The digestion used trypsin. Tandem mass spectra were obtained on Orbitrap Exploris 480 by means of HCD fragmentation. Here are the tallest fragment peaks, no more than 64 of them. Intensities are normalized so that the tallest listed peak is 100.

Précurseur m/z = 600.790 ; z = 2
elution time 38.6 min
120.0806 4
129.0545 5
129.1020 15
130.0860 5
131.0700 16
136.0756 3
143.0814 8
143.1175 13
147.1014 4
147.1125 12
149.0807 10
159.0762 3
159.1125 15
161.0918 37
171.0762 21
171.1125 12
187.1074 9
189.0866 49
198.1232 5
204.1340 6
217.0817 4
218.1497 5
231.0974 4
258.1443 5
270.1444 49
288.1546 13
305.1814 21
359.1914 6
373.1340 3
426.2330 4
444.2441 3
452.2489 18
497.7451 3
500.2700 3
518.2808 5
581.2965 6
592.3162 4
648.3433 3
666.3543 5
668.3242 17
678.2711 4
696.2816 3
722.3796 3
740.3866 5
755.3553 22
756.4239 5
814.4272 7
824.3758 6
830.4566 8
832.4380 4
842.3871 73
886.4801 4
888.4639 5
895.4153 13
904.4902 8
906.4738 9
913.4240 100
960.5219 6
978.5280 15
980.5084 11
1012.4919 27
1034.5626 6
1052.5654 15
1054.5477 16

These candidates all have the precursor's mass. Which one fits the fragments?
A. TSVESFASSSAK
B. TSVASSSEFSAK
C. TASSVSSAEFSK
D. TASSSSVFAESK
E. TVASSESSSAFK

Answer: B (TSVASSSEFSAK). How many b and y ions does each candidate match? 7 for A, 13 for B, 4 for C, 2 for D and 5 for E.

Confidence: firm
Marked peaks: 120.0806 (Imm-F), 129.1020 (y1-H2O), 130.0860 (y1-NH3), 143.1175 (VA-CO internal), 147.1125 (y1), 159.0762 (AS internal), 159.1125 (SV-CO internal), 161.0918 (a2), 171.0762 (b2-H2O), 171.1125 (VA internal), 187.1074 (SV internal), 189.0866 (b2), 217.0817 (SE internal), 218.1497 (y2), 258.1443 (SVA internal), 270.1444 (b3-H2O), 288.1546 (b3), 305.1814 (y3), 359.1914 (b4), 452.2489 (y4), 497.7451 (y10-H2O^2+), 581.2965 (y5), 668.3242 (y6), 755.3553 (y7), 824.3758 (y8-H2O), 842.3871 (y8), 895.4153 (y9-H2O), 913.4240 (y9), 1012.4919 (y10)